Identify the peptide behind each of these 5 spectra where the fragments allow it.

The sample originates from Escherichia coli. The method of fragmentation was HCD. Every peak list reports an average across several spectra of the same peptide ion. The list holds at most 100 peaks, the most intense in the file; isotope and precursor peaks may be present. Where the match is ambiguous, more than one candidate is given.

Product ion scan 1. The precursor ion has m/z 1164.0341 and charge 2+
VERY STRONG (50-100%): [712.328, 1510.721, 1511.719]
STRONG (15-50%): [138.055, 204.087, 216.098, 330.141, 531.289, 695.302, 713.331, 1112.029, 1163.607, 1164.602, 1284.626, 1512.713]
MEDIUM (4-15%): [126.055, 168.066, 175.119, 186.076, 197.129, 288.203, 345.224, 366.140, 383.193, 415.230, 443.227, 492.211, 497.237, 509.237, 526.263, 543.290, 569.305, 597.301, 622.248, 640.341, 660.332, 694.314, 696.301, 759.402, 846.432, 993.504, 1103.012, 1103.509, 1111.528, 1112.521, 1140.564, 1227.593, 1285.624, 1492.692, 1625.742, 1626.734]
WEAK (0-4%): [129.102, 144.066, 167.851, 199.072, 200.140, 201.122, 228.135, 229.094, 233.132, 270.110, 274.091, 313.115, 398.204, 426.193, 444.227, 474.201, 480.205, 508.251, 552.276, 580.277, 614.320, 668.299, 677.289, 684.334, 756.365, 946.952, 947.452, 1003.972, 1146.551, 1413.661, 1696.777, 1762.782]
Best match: TNNLM[Carbamidomethyl]ADPEGSFFSVEGGEIR
Reliability: secure, 99%
Also possible: -
Explained intensity: 47%
Peak annotations: y1 175.119 | b2-NH3 199.072 | internal NL-CO 200.140 | b2 216.098 | internal NL 228.135 | internal NN 229.094 | y2 288.203 | b3-NH3 313.115 | b3 330.141 | a4 415.230 | b4-NH3 426.193 | b4 443.227 | b4 M+1 444.227 | y5 531.289 | y6 660.332 | y7 759.402 | y8 846.432 | y9 993.504 | y10 1140.564 | y11 1227.593 | y12 1284.626 | y12 M+1 1285.624 | y13 1413.661 | y14-H2O 1492.692 | y14 1510.721 | y14 M+1 1511.719 | y14 M+2 1512.713 | y15 1625.742 | y15 M+1 1626.734 | y16 1696.777

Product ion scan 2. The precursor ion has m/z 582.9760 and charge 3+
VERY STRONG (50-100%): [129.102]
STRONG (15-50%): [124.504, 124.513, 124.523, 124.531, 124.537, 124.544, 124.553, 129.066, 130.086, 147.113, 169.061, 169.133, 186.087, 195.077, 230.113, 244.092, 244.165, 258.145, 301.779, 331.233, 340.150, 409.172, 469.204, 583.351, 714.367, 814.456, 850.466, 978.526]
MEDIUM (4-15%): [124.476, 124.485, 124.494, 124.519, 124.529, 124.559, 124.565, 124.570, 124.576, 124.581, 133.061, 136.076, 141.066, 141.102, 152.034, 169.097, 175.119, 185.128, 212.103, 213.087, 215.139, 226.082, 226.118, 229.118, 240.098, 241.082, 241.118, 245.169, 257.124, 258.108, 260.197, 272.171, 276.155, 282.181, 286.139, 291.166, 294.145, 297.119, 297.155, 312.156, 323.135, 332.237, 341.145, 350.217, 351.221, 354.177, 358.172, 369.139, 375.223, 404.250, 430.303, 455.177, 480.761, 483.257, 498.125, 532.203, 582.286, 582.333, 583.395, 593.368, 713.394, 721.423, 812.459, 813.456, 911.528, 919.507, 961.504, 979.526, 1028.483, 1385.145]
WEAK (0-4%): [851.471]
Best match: VELENGH[Carbamidomethyl]VVTAHISGK
Reliability: uncertain, 45%
Also possible: [Carbamidomethyl]-VELENGHVVTAHISGK [outside chance, 25%]; VE[Carbamidomethyl]LENGHVVTAHISGK [outside chance, 5%]; VELE[Carbamidomethyl]NGHVVTAHISGK [outside chance, 5%]
Positional isomers that this scan does not fully resolve.
Peak annotations (top candidate): y1-H2O 129.102 | y1-NH3 130.086 | y1 147.113 | b2 229.118 | y3 291.166 | y4 404.250 | y7 713.394 | y8 812.459 | y8 M+1 813.456 | y9 911.528

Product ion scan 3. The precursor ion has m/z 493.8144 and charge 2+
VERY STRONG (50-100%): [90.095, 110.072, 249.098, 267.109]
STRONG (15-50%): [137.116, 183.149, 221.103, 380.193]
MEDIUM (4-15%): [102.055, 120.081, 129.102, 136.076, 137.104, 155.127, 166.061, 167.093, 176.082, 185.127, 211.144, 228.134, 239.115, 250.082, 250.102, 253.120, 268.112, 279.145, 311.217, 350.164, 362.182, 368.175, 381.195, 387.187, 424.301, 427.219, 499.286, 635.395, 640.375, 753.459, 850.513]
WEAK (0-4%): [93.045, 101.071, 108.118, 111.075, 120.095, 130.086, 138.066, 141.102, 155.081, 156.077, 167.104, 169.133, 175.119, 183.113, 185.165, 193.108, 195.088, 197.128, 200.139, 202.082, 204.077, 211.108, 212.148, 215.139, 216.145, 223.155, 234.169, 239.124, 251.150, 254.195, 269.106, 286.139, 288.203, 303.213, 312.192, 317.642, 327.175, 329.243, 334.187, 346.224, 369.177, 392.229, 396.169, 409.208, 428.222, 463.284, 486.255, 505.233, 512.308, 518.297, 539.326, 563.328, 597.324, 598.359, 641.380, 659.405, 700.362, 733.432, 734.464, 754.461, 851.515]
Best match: K[Label:13C(6)15N(2)]PITDLGVK[Label:13C(6)15N(2)]
Reliability: probable, 90%
Also possible: -
Explained intensity: 14%
Peak annotations: y1-H2O 137.116 | y1 155.127 | b2 234.169 | y2 254.195 | y3 311.217 | b3-H2O 329.243 | y4 424.301 | y5 539.326 | b5 563.328 | y6 640.375 | y6 M+1 641.380 | b7 733.432 | y7 753.459 | y7 M+1 754.461 | y8 850.513 | y8 M+1 851.515

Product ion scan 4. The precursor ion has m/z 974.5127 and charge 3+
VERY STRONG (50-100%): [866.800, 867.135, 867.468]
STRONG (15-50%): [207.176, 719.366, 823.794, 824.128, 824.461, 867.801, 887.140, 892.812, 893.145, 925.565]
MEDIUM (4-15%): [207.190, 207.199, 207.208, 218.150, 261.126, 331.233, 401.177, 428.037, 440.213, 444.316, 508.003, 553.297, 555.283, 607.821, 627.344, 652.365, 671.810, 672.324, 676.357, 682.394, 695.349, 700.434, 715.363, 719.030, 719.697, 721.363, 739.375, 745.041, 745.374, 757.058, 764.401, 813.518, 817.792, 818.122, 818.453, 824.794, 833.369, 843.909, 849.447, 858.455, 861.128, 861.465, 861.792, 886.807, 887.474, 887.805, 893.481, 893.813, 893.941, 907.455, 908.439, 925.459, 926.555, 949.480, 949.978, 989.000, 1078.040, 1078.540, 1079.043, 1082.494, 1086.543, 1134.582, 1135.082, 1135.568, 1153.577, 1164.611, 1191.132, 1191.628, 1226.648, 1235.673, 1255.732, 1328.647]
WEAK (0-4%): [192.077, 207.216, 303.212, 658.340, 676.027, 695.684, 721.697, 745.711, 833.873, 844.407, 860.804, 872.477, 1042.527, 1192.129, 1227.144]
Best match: REDLLHGGAHK[Biotin]T[Biotin]NQVLGQALLAK
Reliability: probable, 90%
Also possible: -
Explained intensity: 7%
Peak annotations: y2 218.150 | y3 331.233 | b3 401.177 | y4 444.316 | b5 627.344 | y7 700.434 | b6 764.401 | y8 813.518 | b9 949.480 | b10 1086.543

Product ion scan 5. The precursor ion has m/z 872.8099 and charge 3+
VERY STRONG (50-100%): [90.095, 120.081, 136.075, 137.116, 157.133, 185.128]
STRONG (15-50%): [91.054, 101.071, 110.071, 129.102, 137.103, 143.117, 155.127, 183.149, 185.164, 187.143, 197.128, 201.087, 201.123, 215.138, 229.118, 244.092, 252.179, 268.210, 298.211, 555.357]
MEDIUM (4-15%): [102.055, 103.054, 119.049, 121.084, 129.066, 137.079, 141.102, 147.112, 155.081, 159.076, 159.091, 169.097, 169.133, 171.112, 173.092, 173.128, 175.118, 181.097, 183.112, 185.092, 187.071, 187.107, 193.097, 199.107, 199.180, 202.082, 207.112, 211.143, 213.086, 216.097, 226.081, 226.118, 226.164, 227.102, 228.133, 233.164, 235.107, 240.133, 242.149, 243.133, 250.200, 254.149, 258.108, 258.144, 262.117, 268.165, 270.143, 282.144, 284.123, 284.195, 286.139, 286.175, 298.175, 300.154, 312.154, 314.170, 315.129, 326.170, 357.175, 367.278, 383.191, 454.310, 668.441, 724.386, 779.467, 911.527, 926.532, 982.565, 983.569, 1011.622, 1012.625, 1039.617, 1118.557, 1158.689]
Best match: ALIVTDR[Label:13C(6)15N(4)]FLFNNGYADQITSVLK[Label:13C(6)15N(2)]
Reliability: secure, 99%
Also possible: -
Explained intensity: 42%
Peak annotations: imm Q 101.071 | imm F 120.081 | imm F M+1 121.084 | imm Y 136.075 | imm Y M+1 137.079 | y1-H2O 137.116 | y1 155.127 | a2 157.133 | b2 185.128 | y2-H2O 250.200 | y2 268.210 | b3 298.211 | internal ADQ 315.129 | internal DQI 357.175 | y3 367.278 | internal TDR[Label:13C(6)15N(4)] 383.191 | y4 454.310 | y5 555.357 | y6 668.441 | b7 779.467 | y8 911.527 | b8 926.532 | y9 982.565 | y9 M+1 983.569 | a9 1011.622 | a9 M+1 1012.625 | b9 1039.617